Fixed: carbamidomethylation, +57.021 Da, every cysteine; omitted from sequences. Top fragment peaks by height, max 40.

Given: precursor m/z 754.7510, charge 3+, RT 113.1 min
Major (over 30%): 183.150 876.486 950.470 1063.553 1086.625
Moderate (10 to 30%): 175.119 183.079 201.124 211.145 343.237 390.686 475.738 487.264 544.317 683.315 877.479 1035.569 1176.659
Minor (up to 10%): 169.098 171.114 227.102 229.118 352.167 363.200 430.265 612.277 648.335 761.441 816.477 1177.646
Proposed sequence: NRPEDAPIGLIPIDAIFSPVK, 0.90
Chemical formula: C104H168N26O30
Calculated monoisotopic mass: 2261.2420 Da
Precursor error: -4.8 ppm
Explained intensity: 79%
Bonds covered: 10 of 20
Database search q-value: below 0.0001
Protein match: DNA-directed RNA polymerase subunit alpha (rpoA, A1B052)
Taxon: Paracoccus denitrificans
Precursor neutral mass: 2261.231 Da
Order not fixed by the main ion series: N1-D5, I8-G9, P12-I13, A15-F17, P19-K21
Peak assignments: y10 (1086.625), b10 (1063.553), b9 (950.470), y8 (876.486), int(PI-CO) (183.150), b6 (683.315), int(PI) (211.145), b9^2 (475.738), b11 (1176.659), int(ID-CO) (201.124), b7^2 (390.686), y3 (343.237), int(ID) (229.118), b5 (612.277), y7 (761.441), int(IG) (171.114), int(PE) (227.102), y4 (430.265), int(AP) (169.098)

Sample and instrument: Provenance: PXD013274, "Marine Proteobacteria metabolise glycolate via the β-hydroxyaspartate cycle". The sample is from Paracoccus denitrificans PD1222. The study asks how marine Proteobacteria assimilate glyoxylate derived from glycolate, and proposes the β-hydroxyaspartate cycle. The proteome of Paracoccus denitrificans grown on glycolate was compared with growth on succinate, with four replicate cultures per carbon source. Sample conditions: strain: PD1222; material: cells; time: mid-exponential phase; extract: SDS lysate, tryptic peptides (SP3). The peptides come from proteins digested with trypsin. The experiment used Q Exactive as its mass spectrometer.